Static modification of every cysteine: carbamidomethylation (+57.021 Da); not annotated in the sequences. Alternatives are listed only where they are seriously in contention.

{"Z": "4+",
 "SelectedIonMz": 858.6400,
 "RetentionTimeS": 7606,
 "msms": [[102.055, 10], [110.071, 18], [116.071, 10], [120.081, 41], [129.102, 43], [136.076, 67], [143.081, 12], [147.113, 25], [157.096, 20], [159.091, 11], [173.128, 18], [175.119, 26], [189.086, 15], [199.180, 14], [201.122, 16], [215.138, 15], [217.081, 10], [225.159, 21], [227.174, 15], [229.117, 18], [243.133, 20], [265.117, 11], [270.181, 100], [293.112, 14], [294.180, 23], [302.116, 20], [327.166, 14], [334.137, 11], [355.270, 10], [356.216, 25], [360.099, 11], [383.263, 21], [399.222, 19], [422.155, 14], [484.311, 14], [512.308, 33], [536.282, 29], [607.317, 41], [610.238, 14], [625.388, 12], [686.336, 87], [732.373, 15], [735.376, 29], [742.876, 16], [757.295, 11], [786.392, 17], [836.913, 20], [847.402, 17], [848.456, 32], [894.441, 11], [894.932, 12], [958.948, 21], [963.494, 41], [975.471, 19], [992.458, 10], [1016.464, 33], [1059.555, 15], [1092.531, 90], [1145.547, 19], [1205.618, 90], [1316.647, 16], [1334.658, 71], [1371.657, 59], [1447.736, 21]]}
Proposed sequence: STYEEFVEGTGSLDEDTSLPEGLQDWNKER - confident
Mass error: -0.5 ppm | Bonds covered: 15 of 29 | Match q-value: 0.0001 | Protein: Mitochondrial inner membrane m-AAA protease component AFG3L2 (Afg3l2, Q8JZQ2) | Protein positions: 753-782 | Protein's organism: Mus musculus | Measured neutral mass: 3430.531 Da | Order not shown by the fragments: S1-T2, Y3-E5, V7-L13, P20-E21, G22-L23, W26-E29
Fragment assignments: E immonium (102.055); F immonium (120.081); Y immonium (136.076); W immonium (159.091); y1 (175.119); b2 (189.086); b3-H2O (334.137); internal DED (360.099); internal TSLP (399.222); internal YEE (422.155); b5 (610.238); y11²⁺ (686.336); y5 (732.373); y12²⁺ (742.876); b6 (757.295); y13²⁺ (786.392); y14²⁺ (836.913); y6 (847.402); y15²⁺ (894.441); y16²⁺ (958.948); y7 (975.471); y17²⁺ (1016.464); y9 (1145.547); y11 (1371.657)

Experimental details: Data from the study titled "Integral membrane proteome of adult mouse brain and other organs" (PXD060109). The sample was taken from Mus musculus. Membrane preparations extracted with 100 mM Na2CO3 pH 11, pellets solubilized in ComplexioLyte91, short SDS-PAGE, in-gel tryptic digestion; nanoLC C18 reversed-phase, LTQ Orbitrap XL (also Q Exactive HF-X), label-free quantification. Recorded for this sample: genotype: wild type; material: kidney; extract: integral membrane fraction (carbonate-extracted); time: adult. The digest was prepared with trypsin.